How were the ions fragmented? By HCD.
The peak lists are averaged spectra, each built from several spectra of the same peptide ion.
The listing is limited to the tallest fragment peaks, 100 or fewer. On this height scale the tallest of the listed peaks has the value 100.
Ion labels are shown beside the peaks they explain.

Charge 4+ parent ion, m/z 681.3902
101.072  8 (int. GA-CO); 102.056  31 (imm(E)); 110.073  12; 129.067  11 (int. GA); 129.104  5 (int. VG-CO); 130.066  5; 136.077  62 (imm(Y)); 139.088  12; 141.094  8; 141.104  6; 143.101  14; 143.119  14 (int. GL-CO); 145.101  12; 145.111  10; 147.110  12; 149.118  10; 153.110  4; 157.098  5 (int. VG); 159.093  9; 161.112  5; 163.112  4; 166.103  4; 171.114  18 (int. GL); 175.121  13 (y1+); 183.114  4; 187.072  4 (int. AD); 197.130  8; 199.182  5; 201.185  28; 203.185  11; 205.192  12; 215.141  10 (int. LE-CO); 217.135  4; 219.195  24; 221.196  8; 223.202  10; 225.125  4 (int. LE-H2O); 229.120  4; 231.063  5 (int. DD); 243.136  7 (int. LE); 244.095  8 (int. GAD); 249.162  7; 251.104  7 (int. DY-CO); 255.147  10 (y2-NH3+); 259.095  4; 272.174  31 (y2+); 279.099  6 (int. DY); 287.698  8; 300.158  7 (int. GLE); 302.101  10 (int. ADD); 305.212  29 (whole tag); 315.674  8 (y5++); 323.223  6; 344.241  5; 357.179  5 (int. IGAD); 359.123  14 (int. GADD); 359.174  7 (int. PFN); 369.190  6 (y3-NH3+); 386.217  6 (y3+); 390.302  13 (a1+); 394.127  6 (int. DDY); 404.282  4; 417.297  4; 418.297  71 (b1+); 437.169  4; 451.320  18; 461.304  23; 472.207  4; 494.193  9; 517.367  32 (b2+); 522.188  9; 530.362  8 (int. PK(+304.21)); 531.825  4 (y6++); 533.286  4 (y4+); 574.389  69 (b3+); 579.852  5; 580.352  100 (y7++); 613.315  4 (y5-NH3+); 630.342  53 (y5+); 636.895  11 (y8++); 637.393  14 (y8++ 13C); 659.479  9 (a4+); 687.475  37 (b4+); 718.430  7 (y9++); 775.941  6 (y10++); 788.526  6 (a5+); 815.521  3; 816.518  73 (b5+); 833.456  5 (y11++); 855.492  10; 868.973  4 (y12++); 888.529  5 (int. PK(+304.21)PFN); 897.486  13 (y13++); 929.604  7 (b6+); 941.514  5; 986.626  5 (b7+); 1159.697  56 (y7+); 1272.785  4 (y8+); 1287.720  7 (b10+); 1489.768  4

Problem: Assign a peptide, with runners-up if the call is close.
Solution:
  (+304.21)-IVGLEIGADDYIPK(+304.21)PFNPR | 99%

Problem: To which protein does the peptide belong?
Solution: DNA-binding dual transcriptional regulator OmpR (ompR, P0AA16), residues 92 to 110.

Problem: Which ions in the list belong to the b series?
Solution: b1, b2, b3, b4, b5, b6, b7 and b10.